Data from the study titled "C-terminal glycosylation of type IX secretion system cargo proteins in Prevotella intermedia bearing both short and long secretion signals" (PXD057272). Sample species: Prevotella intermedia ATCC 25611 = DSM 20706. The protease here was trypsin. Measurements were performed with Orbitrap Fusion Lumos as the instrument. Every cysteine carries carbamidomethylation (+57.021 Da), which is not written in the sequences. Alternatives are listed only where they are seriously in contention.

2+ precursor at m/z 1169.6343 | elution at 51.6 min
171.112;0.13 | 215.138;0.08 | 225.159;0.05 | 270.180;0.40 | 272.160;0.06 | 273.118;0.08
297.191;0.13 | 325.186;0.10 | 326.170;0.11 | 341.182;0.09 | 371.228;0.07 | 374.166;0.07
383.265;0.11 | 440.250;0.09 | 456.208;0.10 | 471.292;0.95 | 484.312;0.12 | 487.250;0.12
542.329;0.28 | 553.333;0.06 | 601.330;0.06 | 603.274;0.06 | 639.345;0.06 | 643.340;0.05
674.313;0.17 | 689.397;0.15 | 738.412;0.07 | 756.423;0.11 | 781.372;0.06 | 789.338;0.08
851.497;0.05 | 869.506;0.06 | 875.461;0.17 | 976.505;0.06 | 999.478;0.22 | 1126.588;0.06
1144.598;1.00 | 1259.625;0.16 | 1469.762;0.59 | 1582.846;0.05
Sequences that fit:
- GLVITSGQLPIDPATGEFAPGGIK - very high, 99%
Chemical formula: C106H172N26O33
Monoisotopic mass: 2337.2580 Da
Precursor mass error: -1.7 ppm
Precursor neutral mass: 2337.254 Da
Peptide ends: one end was not made by the enzyme
Peak identities: 171.11 (b2); 215.14 (int. IT); 270.18 (b3); 273.12 (int. SGQ); 325.19 (int. PGGI); 326.17 (int. PID); 374.17 (int. TSGQ); 383.27 (b4); 456.21 (int. PATGE); 471.29 (y5); 484.31 (b5); 542.33 (y6); 553.33 (b6-18); 603.27 (int. PATGEF); 689.40 (y7); 738.41 (b8-18); 756.42 (b8); 851.50 (b9-18); 869.51 (b9); 875.46 (y9); 976.51 (y10); 1126.59 (y12-18); 1144.60 (y12); 1259.63 (y13); 1469.76 (y15); 1582.85 (y16)